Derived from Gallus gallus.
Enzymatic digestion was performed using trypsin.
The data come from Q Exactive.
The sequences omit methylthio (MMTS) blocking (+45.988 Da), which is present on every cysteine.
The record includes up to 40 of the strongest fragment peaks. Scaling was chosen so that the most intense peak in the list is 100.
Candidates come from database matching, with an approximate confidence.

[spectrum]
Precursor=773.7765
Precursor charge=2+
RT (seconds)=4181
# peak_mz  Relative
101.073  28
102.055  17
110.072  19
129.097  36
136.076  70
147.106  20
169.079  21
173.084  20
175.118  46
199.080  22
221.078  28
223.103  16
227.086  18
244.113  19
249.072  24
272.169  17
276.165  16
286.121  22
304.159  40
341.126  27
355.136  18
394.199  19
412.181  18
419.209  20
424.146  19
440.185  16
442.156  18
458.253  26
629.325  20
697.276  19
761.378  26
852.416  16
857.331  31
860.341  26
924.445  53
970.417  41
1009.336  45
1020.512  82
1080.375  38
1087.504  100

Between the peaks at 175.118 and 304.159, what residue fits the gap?
The difference is 129.041, which corresponds to glutamate (E), residue mass 129.043.

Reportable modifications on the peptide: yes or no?
Negative.

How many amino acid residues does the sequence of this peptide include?
It contains 12 residues.

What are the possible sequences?
ESSYACYYDDER
Est. probability: 0.99
Also possible: none

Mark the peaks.
imm. Y: 136.08
y1: 175.12
y7: 1009.34
y2: 304.16
y8: 1080.38
y6: 860.34
y5: 697.28
a1: 102.06

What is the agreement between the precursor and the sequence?
Expected m/z 773.7767; deviation -0.2 ppm.

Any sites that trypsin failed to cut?
The peptide contains none.

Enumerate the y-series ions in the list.
y1, y2, y5, y6, y7 and y8.

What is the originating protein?
Legumain (LGMN, A0A8V0YSF6), residues 214 to 225.